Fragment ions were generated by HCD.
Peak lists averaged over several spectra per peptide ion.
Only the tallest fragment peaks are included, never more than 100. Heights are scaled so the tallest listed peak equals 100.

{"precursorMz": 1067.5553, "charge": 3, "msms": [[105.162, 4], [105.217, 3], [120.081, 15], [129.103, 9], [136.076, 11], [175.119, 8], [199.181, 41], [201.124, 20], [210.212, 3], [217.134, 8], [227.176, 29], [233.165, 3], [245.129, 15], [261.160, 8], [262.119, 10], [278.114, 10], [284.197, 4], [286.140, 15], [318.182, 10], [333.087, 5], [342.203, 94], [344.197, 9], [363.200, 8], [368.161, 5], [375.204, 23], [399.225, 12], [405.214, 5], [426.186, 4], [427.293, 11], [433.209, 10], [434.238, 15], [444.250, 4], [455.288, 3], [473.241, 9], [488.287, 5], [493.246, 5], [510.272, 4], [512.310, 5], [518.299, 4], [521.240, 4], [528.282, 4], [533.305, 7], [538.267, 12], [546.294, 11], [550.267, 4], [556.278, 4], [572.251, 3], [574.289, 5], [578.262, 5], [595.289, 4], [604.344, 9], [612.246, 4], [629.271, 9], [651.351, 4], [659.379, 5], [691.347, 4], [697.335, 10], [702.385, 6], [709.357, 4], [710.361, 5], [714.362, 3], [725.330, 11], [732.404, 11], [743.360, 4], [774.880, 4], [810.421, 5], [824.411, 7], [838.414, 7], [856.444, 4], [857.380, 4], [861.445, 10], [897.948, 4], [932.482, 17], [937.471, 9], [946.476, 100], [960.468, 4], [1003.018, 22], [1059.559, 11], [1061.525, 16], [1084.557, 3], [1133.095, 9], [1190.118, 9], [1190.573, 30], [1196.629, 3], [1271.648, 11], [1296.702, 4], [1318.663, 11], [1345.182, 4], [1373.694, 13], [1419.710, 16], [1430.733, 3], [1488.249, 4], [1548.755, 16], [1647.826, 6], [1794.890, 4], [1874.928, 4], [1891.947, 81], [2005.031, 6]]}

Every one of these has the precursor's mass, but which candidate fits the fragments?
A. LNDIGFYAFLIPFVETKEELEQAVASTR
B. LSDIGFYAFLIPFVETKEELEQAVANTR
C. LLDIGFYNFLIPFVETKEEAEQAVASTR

C fits best. b and y ions matched in the spectrum: 8 for A, 3 for B and 35 for C.

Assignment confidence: near certain, 99%
Peak annotations: {"immonium F": 120.081, "immonium Y": 136.076, "y1": 175.119, "a2": 199.181, "internal PF-CO": 217.134, "b2": 227.176, "internal FL-CO": 233.165, "internal PF": 245.129, "internal FL": 261.160, "internal NF": 262.119, "internal YN": 278.114, "internal DIG": 286.140, "internal IGF": 318.182, "b3": 342.203, "internal PFV": 344.197, "y3": 363.200, "internal GFY": 368.161, "internal NFL": 375.204, "internal LDIG": 399.225, "a4": 427.293, "internal DIGF": 433.209, "y4": 434.238, "b4": 455.288, "internal PFVE": 473.241, "internal NFLI": 488.287, "b5": 512.310, "y5": 533.305, "internal YNFL": 538.267, "internal FYNF": 572.251, "internal PFVET": 574.289, "y6": 604.344, "b6": 659.379, "internal PFVETK": 702.385, "y13(2+)": 710.361, "y7": 732.404, "y14(2+)": 774.880, "y15(2+)": 824.411, "y8": 861.445, "y16(2+)": 897.948, "y9": 932.482, "y17-H2O(2+)": 937.471, "y17(2+)": 946.476, "y18(2+)": 1003.018, "y19(2+)": 1059.559, "y10": 1061.525, "y20(2+)": 1133.095, "y21(2+)": 1190.118, "y11": 1190.573, "b10": 1196.629, "y22(2+)": 1271.648, "y12": 1318.663, "y23(2+)": 1345.182, "y24(2+)": 1373.694, "y13": 1419.710, "y14": 1548.755, "y15": 1647.826, "y16": 1794.890, "y17-NH3": 1874.928, "y17": 1891.947, "y18": 2005.031}